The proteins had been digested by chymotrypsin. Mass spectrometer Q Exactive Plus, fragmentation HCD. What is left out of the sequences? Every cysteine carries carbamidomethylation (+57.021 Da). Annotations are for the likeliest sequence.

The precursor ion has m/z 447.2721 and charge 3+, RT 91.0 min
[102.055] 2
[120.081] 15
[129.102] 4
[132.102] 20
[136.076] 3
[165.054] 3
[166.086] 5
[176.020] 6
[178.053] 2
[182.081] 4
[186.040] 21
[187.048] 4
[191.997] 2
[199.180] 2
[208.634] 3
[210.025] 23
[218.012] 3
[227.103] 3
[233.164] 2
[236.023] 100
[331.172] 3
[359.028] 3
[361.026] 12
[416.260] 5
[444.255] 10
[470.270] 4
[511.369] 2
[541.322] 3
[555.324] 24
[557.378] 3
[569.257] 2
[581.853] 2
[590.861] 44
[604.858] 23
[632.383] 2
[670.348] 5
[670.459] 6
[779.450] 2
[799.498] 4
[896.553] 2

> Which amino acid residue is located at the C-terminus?
Leucine or isoleucine, written L/I.

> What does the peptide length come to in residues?
12 residues.

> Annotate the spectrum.
132.102 y1
557.378 y5
670.459 y6
799.498 y7
896.553 y8
331.172 b3
444.255 b4
670.348 b6
470.270 b8^2
555.324 b10^2
604.858 b11^2
416.260 a4
102.055 immonium E

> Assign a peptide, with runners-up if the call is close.
SRSIPELRLGVL, 99%

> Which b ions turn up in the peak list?
b3, b4, b6, b8, b10 and b11.